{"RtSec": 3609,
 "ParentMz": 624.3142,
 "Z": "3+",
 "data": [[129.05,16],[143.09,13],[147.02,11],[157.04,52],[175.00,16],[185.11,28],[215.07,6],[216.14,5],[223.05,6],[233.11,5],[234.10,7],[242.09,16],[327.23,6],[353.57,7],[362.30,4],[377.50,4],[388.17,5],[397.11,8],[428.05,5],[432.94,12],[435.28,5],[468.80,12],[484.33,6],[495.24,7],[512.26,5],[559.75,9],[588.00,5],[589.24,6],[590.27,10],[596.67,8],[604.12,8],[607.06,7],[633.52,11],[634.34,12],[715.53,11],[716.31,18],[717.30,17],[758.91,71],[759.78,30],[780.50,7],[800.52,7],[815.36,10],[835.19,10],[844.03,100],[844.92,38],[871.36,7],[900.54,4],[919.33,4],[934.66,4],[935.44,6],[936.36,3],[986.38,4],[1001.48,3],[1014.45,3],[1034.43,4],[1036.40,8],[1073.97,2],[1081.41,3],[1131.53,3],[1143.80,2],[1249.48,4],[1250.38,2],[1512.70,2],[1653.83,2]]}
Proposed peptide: AIGISYSQDTEDRIFR - 99%
Modified residues: none
Theoretical neutral mass: 1869.9221 Da
Share of listed intensity explained: 51%
Residues the ladder does not order: Q8-D9, D12-R13, I14-F15
Interpreted peaks:
| m/z | ion |
|---|---|
| 175.00 | y1 |
| 435.28 | y3 |
| 353.57 | y5++ |
| 590.27 | y9++ |
| 633.52 | y10++ |
| 715.53 | y11++ |
| 758.91 | y12++ |
| 815.36 | y13++ |
| 844.03 | y14++ |
| 900.54 | y15++ |
| 185.11 | b2 |
| 242.09 | b3 |
| 935.44 | b9 |
| 1036.40 | b10 |
| 919.33 | y7-NH3 |
| 1034.43 | y8-NH3 |
| 1249.48 | y10-NH3 |
| 327.23 | a4 |
| 157.04 | a2 or y1-H2O |
| 1250.38 | y10-NH3 isotope |

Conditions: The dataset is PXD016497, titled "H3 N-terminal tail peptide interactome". The specimen is from Xenopus laevis. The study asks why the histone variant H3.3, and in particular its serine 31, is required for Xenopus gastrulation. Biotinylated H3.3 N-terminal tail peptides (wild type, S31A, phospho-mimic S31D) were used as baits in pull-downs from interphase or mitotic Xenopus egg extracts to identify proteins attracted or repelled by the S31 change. The sample: material: egg extract; extract: biotinylated H3.3 N-terminal tail peptide pull-down, streptavidin beads. Peptides were produced with trypsin as the protease. Fragmentation was carried out by HCD, with Orbitrap Fusion as the instrument. Fragments were measured at unit resolution, so match them within 0.5 m/z.